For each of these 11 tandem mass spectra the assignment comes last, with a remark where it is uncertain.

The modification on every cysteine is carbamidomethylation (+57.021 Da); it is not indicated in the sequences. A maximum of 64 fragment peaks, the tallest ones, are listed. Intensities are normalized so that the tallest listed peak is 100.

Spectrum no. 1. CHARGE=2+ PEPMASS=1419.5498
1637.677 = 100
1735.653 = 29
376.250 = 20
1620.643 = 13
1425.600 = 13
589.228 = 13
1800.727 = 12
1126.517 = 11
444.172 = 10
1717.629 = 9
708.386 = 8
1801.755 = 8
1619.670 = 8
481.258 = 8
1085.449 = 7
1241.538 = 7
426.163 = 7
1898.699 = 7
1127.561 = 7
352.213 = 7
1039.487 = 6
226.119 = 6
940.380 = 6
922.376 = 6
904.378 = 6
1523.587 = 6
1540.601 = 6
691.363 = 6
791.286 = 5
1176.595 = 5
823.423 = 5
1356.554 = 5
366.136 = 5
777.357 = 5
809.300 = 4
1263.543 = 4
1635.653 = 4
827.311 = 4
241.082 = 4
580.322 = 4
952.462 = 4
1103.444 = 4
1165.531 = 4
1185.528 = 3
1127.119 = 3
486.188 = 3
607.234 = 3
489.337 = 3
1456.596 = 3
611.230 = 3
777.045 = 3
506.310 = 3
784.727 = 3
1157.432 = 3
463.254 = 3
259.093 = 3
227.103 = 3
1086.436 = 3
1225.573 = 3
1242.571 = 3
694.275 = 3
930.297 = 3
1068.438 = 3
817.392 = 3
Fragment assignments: 352.213 y3; 444.172 b5-H2O; 481.258 y4; 580.322 y5; 607.234 b6-H2O; 691.363 y6-NH3; 694.275 b7-H2O; 708.386 y6; 809.300 b8-H2O; 823.423 y7; 827.311 b8; 922.376 b9-H2O; 940.380 b9; 952.462 y8; 1039.487 y9; 1085.449 b10-H2O; 1103.444 b10; 1126.517 y10; 1241.538 y11; 1356.554 y12; 1425.600 y13-H3PO4; 1523.587 y13; 1540.601 y14-H3PO4; 1637.677 y15-H3PO4; 1717.629 y15-H2O; 1735.653 y15; 1800.727 y16-H3PO4; 1898.699 y16
Candidate peptides: {"ESTGSYSDLYPDS(+79.97)DDSSEDQVENSK(+4.03)": "confident, 99%"}
Chemical formula: C111H161[2H]4N28O57P; Precursor mass error: -0.4 ppm; Share of listed intensity explained: 62%; Organism: Homo sapiens

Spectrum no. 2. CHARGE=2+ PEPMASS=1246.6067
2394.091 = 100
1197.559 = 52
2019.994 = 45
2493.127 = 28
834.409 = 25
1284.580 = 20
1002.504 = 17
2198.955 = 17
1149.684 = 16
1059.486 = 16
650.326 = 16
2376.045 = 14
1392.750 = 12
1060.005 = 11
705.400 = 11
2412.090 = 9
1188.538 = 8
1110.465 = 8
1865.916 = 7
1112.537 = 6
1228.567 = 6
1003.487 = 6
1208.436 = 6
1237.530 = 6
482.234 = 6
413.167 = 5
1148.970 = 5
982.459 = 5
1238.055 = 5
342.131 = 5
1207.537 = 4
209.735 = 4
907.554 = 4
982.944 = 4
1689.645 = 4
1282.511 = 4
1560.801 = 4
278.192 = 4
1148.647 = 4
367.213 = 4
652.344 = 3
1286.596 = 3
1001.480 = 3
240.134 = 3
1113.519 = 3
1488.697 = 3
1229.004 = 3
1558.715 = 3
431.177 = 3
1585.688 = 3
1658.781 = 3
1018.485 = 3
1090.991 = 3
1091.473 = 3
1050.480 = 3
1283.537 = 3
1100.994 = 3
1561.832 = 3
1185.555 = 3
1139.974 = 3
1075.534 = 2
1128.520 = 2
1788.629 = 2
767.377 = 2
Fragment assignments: 482.234 y5; 650.326 y7; 834.409 y9; 907.554 b9; 982.459 y21(2+); 1002.504 y11; 1050.480 y23-H2O(2+); 1059.486 y23(2+); 1128.520 y13-H3PO4; 1185.555 y14-H3PO4; 1283.537 y14; 1392.750 b15-H3PO4; 1558.715 y18-H3PO4; 1585.688 y17; 1658.781 b17; 1865.916 y21-H3PO4; 2019.994 y23-H3PO4
Candidate peptides: {"LK(+4.03)EPGPPLASSQGGS(+79.97)PAPSPAGCGGK(+4.03)": "fairly confident, 90%"}
Chemical formula: C102H159[2H]8N30O38PS; Precursor mass error: -1.2 ppm; Share of listed intensity explained: 29%; Organism: Homo sapiens

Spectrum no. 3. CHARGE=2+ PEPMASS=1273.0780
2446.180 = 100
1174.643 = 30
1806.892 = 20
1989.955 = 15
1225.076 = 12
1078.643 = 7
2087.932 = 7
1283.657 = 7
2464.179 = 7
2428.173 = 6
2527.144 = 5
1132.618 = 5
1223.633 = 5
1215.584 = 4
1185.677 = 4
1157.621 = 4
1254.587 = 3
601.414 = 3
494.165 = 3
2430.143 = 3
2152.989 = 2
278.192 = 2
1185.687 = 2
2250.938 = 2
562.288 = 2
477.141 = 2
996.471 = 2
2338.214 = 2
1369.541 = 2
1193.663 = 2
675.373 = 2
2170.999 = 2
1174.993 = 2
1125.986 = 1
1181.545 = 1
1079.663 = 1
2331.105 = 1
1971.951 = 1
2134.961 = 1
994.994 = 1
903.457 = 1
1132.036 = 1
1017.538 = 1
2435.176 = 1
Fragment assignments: 278.192 y2; 601.414 y5; 1078.643 y9; 1132.036 y21-H3PO4(2+); 1193.663 y10; 1369.541 b14-H3PO4; 1806.892 y15; 1989.955 y18-H3PO4; 2087.932 y18; 2250.938 b21-NH3
Candidate peptides: {"LASADGGS(+79.97)PEEEEDGER(+6.02)EPLLPR(+6.02)": "fairly confident, 90%"}
Chemical formula: C89[13C]12H162N29O45P; Precursor mass error: -0.2 ppm; Share of listed intensity explained: 21%; Organism: Homo sapiens

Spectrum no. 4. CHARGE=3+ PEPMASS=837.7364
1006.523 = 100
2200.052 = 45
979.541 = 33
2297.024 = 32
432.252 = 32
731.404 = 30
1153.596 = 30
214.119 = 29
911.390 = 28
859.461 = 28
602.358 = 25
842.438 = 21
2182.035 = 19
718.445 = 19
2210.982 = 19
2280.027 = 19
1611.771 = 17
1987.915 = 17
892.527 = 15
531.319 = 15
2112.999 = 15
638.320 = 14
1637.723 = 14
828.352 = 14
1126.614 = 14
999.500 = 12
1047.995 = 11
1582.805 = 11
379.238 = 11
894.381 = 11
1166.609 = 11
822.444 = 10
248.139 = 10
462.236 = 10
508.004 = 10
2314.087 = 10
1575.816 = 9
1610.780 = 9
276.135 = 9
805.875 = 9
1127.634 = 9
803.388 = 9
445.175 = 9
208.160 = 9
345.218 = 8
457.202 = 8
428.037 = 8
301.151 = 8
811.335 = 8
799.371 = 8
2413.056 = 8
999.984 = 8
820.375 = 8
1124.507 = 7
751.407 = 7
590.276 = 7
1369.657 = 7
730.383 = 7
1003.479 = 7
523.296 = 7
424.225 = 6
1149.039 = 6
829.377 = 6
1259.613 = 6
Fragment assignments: 718.445 y7; 730.383 b6-H3PO4; 811.335 b6-NH3; 828.352 b6; 842.438 y17(2+); 892.527 y9; 911.390 b7-H2O; 979.541 y10; 1126.614 y11; 1582.805 y16
Candidate peptides: {"CR(+6.02)S(+79.97)PLQTPSSGQFSSSPIQASAK(+4.03)": "tentative, 60%"}

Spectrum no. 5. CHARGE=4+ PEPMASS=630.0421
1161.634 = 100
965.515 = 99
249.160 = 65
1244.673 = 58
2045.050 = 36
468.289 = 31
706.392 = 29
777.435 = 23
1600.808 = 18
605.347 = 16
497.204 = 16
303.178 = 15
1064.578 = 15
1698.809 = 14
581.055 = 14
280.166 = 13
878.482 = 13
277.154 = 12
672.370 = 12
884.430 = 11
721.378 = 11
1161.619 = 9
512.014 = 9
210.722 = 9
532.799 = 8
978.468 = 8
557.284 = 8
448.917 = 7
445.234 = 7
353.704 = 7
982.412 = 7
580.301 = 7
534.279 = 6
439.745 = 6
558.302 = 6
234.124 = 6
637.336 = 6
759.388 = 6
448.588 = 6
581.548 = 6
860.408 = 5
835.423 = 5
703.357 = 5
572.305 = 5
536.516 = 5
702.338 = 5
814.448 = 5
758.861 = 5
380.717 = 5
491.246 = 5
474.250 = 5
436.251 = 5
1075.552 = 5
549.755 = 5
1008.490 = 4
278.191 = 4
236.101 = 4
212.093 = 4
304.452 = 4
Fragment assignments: 249.160 a2; 277.154 b2; 303.178 y5(2+); 353.704 y6(2+); 439.745 y8(2+); 468.289 y4; 474.250 y9-H2O(2+); 532.799 y10(2+); 605.347 y5; 672.370 y13-H3PO4(2+); 706.392 y6; 721.378 b6-H3PO4; 777.435 y7; 878.482 y8; 965.515 y9; 978.468 b8-H3PO4; 1064.578 y10; 1161.634 y11; 1244.673 y12-H3PO4; 1600.808 y15-H3PO4; 1698.809 y15
Candidate peptides: {"YIK(+4.03)ENS(+79.97)PCVT(+79.97)PVSTATHSLSR(+6.02)": "confident, 99%"}
Chemical formula: C94[13C]6H161[2H]4N29O40P2S; Precursor mass error: -1.0 ppm; Share of listed intensity explained: 67%; Organism: Homo sapiens

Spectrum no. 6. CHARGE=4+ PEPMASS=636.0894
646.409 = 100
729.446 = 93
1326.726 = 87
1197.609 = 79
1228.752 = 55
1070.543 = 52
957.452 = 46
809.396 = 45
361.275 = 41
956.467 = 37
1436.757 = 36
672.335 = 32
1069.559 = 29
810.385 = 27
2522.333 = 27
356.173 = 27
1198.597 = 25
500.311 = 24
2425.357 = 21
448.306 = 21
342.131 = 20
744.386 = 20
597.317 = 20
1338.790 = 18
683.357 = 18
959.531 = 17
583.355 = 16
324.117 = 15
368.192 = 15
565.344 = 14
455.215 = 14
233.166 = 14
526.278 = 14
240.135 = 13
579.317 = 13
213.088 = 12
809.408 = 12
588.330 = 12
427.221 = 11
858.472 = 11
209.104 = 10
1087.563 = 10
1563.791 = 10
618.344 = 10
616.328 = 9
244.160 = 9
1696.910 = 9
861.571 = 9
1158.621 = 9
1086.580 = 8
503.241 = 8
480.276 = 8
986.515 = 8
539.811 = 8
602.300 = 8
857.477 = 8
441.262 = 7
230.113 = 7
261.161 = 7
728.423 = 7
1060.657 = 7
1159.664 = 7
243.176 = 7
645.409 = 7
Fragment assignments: 209.104 int AH; 213.088 b2-NH3; 230.113 b2; 233.166 int LF-CO; 240.135 int PAA; 261.161 int LF; 342.131 b3-NH3; 356.173 int FAH; 361.275 y3; 368.192 int QPAA; 448.306 y4; 455.215 b4-NH3; 480.276 y8(2+); 500.311 int PAAQK(+4.03); 503.241 int FAHF; 526.278 int HFIQ; 646.409 y6; 672.335 b6-H2O; 683.357 b12-H2O(2+); 729.446 y7-H3PO4; 809.396 b7-H2O; 809.408 y7-H2O; 810.385 b7-NH3; 861.571 y8-H3PO4; 956.467 b8-H2O; 957.452 b8-NH3; 959.531 y8; 1060.657 y10-H3PO4; 1069.559 b9-H2O; 1070.543 b9-NH3; 1087.563 b9; 1158.621 y10; 1197.609 b10-H2O; 1198.597 b10-NH3; 1228.752 y12-H3PO4; 1326.726 y12; 1436.757 b13-H2O; 1696.910 b15-H2O
Candidate peptides: {"QTELFAHFIQPAAQK(+4.03)T(+79.97)PTSPLK(+4.03)": "fairly confident, 90%"}
Chemical formula: C113H170[2H]8N29O35P; Precursor mass error: +0.2 ppm; Share of listed intensity explained: 78%; Organism: Homo sapiens

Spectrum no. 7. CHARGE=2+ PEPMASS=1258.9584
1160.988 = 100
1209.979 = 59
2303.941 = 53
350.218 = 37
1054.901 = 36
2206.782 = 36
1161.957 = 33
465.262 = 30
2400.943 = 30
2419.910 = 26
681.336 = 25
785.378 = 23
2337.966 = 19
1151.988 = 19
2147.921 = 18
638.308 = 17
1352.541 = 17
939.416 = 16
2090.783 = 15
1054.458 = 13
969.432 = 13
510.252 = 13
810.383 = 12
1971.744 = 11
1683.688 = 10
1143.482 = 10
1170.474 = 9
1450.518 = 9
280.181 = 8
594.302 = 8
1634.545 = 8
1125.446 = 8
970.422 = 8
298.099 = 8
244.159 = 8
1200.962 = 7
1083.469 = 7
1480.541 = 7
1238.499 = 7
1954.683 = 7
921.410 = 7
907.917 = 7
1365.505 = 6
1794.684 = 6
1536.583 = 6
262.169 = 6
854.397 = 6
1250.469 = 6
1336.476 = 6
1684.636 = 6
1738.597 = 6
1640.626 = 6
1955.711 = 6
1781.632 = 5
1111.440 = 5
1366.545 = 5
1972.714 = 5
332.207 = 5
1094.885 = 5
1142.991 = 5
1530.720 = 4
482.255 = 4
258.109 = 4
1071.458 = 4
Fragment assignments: 258.109 int QE; 262.169 y2-H2O; 280.181 y2; 298.099 int HC; 332.207 b3-H2O; 350.218 b3; 465.262 y4; 482.255 a4; 510.252 b4; 594.302 y5; 638.308 b5; 681.336 y6; 785.378 b6; 810.383 y7; 854.397 b7-H3PO4; 921.410 y8-H2O; 939.416 y8; 969.432 b8-H3PO4; 1054.458 y9; 1083.469 b9-H3PO4; 1209.979 parent-H3PO4(2+); 1238.499 y11-H3PO4; 1336.476 y11; 1352.541 y12-H3PO4; 1365.505 b11-H3PO4; 1450.518 y12; 1480.541 b12-H3PO4; 1738.597 b14-H3PO4; 1781.632 y15-H3PO4; 1954.683 b16-H3PO4; 2206.782 y18-H3PO4
Candidate peptides: {"VLHCQFS(+79.97)DNS(+79.97)DDEESEGQEK(+4.03)": "confident, 99%"}
Chemical formula: C94H139[2H]4N27O48P2S; Precursor mass error: -0.1 ppm; Share of listed intensity explained: 46%; Organism: Homo sapiens

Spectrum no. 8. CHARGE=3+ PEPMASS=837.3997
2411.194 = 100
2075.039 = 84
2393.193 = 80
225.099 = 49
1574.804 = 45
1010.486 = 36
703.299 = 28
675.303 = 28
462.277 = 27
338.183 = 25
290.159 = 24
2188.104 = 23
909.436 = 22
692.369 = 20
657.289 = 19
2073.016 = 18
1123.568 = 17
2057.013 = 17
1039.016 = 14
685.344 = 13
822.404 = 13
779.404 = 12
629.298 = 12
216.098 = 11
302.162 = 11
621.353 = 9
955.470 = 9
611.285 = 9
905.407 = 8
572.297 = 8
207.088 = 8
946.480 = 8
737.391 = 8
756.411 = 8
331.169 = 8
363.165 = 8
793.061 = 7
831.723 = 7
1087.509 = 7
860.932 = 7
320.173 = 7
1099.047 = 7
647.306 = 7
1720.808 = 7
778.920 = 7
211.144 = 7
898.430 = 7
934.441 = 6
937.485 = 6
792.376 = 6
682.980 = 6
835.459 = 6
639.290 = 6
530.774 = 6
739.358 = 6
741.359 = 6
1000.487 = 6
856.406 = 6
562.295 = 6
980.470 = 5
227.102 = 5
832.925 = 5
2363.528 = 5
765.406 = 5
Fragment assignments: 207.088 b2-H2O; 225.099 b2; 320.173 b3-H2O; 338.183 b3; 530.774 b11-H3PO4(2+); 685.344 y6; 692.369 b7; 741.359 y13(2+); 792.376 b15-H2O(2+); 822.404 y7; 831.723 parent-NH3(3+); 860.932 y16-H3PO4(2+); 909.436 y8; 1010.486 y9; 1123.568 y10; 2075.039 y20-H3PO4; 2188.104 y21-H3PO4
Candidate peptides: {"HSLPSGLGLS(+79.97)ETQITSHGFDNTK(+4.03)": "fairly confident, 85%"}
Chemical formula: C104H161[2H]4N30O40P; Precursor mass error: -0.6 ppm; Share of listed intensity explained: 35%; Organism: Homo sapiens

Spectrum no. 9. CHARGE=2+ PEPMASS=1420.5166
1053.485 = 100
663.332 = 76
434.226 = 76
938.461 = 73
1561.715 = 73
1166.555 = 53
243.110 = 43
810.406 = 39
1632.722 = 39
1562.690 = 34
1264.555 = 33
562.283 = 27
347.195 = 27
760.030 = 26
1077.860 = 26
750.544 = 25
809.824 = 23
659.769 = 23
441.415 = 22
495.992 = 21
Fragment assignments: 243.110 b2; 347.195 y3; 434.226 y4; 562.283 y5; 663.332 y6; 810.406 y7; 938.461 y8; 1053.485 y9; 1166.555 y10
Candidate peptides: {"NQSEEQS(+79.97)EAS(+79.97)S(+79.97)EQLDQFTQSAEK": "doubtful, 25%", "NQS(+79.97)EEQSEAS(+79.97)S(+79.97)EQLDQFTQSAEK": "doubtful, 20%", "NQS(+79.97)EEQS(+79.97)EAS(+79.97)SEQLDQFTQSAEK": "doubtful, 20%", "NQS(+79.97)EEQS(+79.97)EASS(+79.97)EQLDQFTQSAEK": "doubtful, 20%"}
The peaks do not settle the modification site.
Organism: Homo sapiens

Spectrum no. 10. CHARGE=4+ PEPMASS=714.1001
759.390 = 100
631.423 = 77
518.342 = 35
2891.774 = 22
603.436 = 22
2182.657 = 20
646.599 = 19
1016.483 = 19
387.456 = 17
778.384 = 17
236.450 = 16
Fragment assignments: 518.342 b4; 631.423 b5; 759.390 y6; 1016.483 y8
Candidate peptides: {"R(+6.02)LELLPSAES(+79.97)PVCWLEQPESHQR(+6.02)": "tentative, 45%", "R(+6.02)LELLPS(+79.97)AESPVCWLEQPESHQR(+6.02)": "doubtful, 15%"}
The peaks do not settle the modification site.

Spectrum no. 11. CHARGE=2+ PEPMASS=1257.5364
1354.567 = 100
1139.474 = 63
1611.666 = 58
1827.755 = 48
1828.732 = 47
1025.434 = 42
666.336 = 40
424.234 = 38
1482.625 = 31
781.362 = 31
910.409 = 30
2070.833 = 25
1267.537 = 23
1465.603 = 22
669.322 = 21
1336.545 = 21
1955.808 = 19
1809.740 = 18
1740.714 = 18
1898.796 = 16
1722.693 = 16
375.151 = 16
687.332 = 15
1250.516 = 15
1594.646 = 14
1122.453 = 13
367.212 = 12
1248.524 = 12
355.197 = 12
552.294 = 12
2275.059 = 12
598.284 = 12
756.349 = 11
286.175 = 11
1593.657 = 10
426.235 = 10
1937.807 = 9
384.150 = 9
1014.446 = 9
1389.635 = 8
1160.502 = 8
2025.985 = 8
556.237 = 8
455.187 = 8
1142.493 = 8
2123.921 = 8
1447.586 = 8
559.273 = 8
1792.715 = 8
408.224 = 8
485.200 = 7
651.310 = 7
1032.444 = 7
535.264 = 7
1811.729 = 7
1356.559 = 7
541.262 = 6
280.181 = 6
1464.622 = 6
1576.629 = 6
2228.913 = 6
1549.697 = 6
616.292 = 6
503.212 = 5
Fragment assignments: 280.181 y2; 286.175 b3; 355.197 b4-H2O; 367.212 y3; 375.151 int TSAD; 424.234 y4; 426.235 b5-H2O; 535.264 y5-NH3; 541.262 b6-H2O; 552.294 y5; 559.273 b6; 598.284 b7-H2O; 616.292 b7; 666.336 y6; 669.322 b8-H2O; 687.332 b8; 756.349 b9-H2O; 781.362 y7; 910.409 y8; 1014.446 b11-H2O; 1025.434 y9; 1032.444 b11; 1122.453 y10-NH3; 1139.474 y10; 1142.493 b12-H2O; 1160.502 b12; 1248.524 parent-H2O(2+); 1250.516 y11-NH3; 1267.537 y11; 1336.545 y12-H2O; 1354.567 y12; 1464.622 y13-H2O; 1465.603 y13-NH3; 1482.625 y13; 1593.657 y14-H2O; 1594.646 y14-NH3; 1611.666 y14; 1722.693 y15-H2O; 1740.714 y15; 1809.740 y16-H2O; 1827.755 y16; 1898.796 y17; 1937.807 y18-H2O; 1955.808 y18; 2070.833 y19; 2228.913 y21
Candidate peptides: {"ALTSADGASEEQSQNDEDNQGSEK(+4.03)": "confident, 99%"}
Chemical formula: C96H148[2H]4N30O49; Precursor mass error: +0.3 ppm; Share of listed intensity explained: 84%; Organism: Homo sapiens

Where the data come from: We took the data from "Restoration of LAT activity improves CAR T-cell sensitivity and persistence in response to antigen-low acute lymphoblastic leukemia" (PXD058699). The biological source of the sample is Homo sapiens. The study asks why CD22BBz CAR T-cells respond poorly to antigen-low leukemia, using SILAC phosphoproteomics. CD22BBz CAR Jurkat cells were co-incubated for 15 minutes with NALM6 cells expressing wild-type or low CD22. Heavy and light CAR-Jurkat cells were mixed per replicate, with label-flip in two of four replicates. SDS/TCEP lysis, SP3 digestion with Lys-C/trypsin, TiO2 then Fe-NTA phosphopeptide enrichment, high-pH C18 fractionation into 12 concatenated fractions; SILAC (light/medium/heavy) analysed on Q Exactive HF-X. Digestion of the proteins employed trypsin. The peptides were measured on Q Exactive HF-X. The peak lists were processed by MaxQuant, which moves fragments of known charge to their 1+ m/z.